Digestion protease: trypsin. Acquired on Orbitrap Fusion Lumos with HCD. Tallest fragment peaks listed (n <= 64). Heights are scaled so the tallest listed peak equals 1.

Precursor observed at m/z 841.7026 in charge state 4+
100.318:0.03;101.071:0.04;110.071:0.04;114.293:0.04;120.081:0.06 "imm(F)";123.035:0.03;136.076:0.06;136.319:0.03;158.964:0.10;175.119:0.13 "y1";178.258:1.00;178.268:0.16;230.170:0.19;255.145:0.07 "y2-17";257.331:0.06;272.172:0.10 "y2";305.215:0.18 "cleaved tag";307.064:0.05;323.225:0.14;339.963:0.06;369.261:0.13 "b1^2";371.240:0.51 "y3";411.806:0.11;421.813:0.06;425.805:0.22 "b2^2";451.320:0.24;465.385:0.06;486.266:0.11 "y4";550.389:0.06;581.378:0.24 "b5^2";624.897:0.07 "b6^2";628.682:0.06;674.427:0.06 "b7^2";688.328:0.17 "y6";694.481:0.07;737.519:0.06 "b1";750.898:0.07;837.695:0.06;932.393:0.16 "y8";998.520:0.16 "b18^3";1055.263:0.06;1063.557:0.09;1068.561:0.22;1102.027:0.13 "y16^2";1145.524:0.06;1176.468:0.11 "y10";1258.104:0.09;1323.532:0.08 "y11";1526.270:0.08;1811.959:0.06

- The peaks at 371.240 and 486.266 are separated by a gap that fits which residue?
  That is a gap of 115.026, so it matches aspartate (D) (residue mass 115.027).

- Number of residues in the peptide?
  A total of 21 residues.

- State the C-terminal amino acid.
  R, arginine.

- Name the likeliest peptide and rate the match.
  (tmtpro)-K(tmtpro)LPVDSVFNK(tmtpro)FEDEDSDDVPR
Chance of being right: 0.99
Other candidates: none in contention

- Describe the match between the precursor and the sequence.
  Since the calculated m/z is 841.7027, the error works out to -0.1 ppm.

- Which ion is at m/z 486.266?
  The ion y4 gives the peak at m/z 486.266; it corresponds to the last 4 residues (DVPR), charge 1+.

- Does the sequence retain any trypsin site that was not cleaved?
  The count is 2, after K1 and K10.